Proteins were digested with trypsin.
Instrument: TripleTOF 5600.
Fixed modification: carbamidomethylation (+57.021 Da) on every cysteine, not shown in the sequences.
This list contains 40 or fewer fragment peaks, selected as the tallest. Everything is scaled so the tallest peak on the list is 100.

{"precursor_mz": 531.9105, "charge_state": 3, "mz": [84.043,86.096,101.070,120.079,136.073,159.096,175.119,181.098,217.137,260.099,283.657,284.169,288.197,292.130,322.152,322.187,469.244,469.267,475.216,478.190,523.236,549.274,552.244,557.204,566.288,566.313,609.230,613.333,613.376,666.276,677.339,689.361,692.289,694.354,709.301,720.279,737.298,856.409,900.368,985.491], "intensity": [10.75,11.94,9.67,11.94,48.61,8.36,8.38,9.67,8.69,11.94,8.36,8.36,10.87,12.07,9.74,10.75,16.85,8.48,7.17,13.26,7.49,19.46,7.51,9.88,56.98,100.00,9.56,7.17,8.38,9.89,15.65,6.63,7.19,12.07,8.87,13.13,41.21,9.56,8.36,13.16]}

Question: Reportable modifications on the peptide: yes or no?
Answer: Nope.

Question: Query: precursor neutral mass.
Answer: Taking the proton mass 1.00728 off the m/z and then multiplying by 3 gives 1592.710 Da.

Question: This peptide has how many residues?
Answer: Peptide length = 12 residues.

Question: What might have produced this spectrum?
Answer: WYQMGAYQPFFR
Estimated probability: 99%

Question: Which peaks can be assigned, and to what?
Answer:
84.043 imm(Q-NH3)
101.070 imm(Q)
120.079 imm(F)
136.073 imm(Y)
175.119 y1
283.657 y4++
292.130 internal YQ
322.152 a2
322.187 y2
549.274 y4-NH3
566.313 y4
666.276 b5
677.339 y5-NH3
694.354 y5
720.279 b6-NH3
737.298 b6
900.368 b7
985.491 y8

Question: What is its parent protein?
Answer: Neutral alpha-glucosidase AB (GANAB, Q14697), residues 663 to 674.

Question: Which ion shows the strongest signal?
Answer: The signal at m/z 566.313 corresponds to y4, namely the last 4 residues (PFFR), charge 1+.

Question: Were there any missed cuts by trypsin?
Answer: None present.

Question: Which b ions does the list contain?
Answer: b5, b6 and b7.